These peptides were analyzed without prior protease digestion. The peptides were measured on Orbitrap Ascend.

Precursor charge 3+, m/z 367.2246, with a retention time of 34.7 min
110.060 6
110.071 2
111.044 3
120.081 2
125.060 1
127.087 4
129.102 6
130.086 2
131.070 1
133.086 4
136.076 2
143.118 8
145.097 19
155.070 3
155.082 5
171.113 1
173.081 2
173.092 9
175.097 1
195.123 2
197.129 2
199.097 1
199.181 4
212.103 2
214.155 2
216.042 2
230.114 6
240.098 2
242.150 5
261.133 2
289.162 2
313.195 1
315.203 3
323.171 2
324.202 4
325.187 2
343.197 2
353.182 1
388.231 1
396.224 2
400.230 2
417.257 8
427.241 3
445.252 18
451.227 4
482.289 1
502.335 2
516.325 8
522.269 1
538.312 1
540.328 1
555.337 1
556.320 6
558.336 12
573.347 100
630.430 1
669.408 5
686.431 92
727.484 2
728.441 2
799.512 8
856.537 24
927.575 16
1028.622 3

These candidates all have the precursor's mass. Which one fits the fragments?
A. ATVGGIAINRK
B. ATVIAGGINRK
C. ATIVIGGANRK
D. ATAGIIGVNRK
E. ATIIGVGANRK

D, peptide ATAGIIGVNRK. Matches among the b and y ions: 4 for A, 4 for B, 4 for C, 9 for D and 4 for E.

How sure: firm, 99%
What each peak is: 417.26 y3, 516.33 y4, 573.35 y5, 686.43 y6, 799.51 y7, 856.54 y8, 927.58 y9, 1028.62 y10, 173.09 b2, 129.10 y1-H2O, 130.09 y1-NH3, 400.23 y3-NH3, 556.32 y5-NH3, 669.41 y6-NH3, 155.08 b2-H2O, 396.22 b5-H2O, 145.10 a2, 143.12 internal GI-CO, 171.11 internal GI, 212.10 internal TAG-H2O, 230.11 internal TAG, 242.15 internal AGI, 343.20 internal TAGI, 427.24 internal GVNR